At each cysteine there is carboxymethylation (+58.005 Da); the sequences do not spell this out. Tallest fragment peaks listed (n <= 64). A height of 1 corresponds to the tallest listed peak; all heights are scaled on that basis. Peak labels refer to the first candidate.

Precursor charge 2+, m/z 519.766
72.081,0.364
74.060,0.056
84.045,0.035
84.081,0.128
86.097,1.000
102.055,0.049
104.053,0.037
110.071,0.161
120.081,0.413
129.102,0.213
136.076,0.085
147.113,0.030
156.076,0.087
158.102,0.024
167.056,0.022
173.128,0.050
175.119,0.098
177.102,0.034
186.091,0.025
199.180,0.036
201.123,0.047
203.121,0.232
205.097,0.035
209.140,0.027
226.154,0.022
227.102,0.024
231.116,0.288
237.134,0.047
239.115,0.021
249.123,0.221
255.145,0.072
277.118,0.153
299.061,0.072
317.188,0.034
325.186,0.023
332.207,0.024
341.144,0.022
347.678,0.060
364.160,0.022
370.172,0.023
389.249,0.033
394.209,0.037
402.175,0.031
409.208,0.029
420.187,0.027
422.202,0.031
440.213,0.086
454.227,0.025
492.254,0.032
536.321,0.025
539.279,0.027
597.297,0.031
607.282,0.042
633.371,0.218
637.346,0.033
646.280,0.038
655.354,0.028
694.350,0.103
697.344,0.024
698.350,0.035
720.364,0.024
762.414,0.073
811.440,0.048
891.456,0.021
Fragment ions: 86.097 (imm. L/I), 120.081 (imm. F), 249.123 (a2), 633.371 (y5), 277.118 (b2), 175.119 (y1), 762.414 (y6), 74.060 (imm. T), 102.055 (imm. E), 84.045 (imm. E-H2O), 317.188 (y5^2+), 389.249 (y3), 536.321 (y4), 227.102 (int(EP)), 891.456 (y7)
Candidate: FEEPFTIR
P(correct): 85%
Modifications: none; Theoretical neutral mass: 1037.5182 Da; Explained intensity: 44%; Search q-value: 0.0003; Measured neutral mass: 1037.517 Da; Cleavage: one end was not made by the enzyme; Order not fixed by the main ion series: T6-I7

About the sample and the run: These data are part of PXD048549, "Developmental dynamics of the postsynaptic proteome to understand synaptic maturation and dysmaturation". Organisms in this study: Callithrix jacchus and Mus musculus. Experimental condition: health: normal; time: adult; extract: postsynaptic density fraction. The peptides come from proteins digested with trypsin. Acquisition: HCD on Q Exactive HF-X.